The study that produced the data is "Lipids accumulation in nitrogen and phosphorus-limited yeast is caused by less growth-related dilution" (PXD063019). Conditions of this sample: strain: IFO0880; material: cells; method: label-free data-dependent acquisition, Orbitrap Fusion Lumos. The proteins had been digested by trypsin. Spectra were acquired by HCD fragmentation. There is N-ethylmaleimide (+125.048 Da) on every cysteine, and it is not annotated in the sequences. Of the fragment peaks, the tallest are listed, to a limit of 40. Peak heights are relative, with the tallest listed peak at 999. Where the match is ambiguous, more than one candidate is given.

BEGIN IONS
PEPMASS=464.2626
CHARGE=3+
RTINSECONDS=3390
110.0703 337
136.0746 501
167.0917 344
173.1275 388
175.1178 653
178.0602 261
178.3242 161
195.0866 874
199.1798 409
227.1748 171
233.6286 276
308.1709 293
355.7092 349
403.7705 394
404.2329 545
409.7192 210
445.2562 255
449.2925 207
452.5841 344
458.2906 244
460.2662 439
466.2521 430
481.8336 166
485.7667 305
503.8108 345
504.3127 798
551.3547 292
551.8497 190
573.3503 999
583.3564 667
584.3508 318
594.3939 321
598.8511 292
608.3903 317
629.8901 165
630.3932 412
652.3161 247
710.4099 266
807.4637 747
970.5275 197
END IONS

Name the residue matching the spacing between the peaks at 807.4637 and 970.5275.
Observed difference: 163.0638. Matching residue: tyrosine (Y). Residue mass: 163.0633.

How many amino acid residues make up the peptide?
Number of residues: 11.

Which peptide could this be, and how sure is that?
  GHLLYPHLWVR	very high, 99%

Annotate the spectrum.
[(573.35, "y4"), (195.09, "b2"), (807.46, "y6"), (175.12, "y1"), (404.23, "y6++"), (136.07, "immonium Y"), (460.27, "y3"), (199.18, "int. LL-CO"), (355.71, "y5++"), (167.09, "a2"), (110.07, "immonium H"), (485.77, "y7++"), (308.17, "b3"), (598.85, "y9++"), (710.41, "y5"), (445.26, "y10+++"), (409.72, "b7++"), (970.53, "y7"), (227.17, "int. LL")]